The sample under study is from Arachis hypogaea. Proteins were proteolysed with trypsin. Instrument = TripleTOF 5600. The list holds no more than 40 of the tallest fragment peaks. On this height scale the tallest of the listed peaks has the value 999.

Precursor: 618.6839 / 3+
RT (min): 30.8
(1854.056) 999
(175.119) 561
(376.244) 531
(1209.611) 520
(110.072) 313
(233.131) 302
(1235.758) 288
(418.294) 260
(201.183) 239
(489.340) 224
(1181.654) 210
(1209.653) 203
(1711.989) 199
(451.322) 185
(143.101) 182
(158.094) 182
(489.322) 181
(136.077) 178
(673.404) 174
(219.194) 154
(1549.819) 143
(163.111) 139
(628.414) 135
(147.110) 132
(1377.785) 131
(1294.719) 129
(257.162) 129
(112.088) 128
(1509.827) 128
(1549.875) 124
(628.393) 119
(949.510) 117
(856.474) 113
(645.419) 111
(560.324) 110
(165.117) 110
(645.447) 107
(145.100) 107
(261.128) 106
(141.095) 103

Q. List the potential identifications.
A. [iTRAQ8plex]-ALRPYFELTNAVR [confident]

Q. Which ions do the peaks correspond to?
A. 1854.056 is prec | 175.119 is y1 | 376.244 is b1 | 1209.611 is y10 | 489.340 is b2 | 1181.654 is b7 | 158.094 is y1-NH3 | 136.077 is immonium Y | 673.404 is y6 | 628.414 is b3-NH3 | 1377.785 is b9-H2O | 257.162 is y2-NH3 | 112.088 is immonium R-NH3 | 1509.827 is b10 | 949.510 is y8 | 560.324 is y5 | 645.447 is b3

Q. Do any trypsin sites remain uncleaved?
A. No missed sites.

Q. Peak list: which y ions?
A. y1, y5, y6, y8 and y10.

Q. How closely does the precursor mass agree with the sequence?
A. Compared with the calculated m/z (618.6895), the error amounts to -9.0 ppm.

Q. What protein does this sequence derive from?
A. PCI domain-containing protein (Ahy_A07g034732, A0A445CCK0), residues 308 to 320 (not unique: other genes encoding it, 1).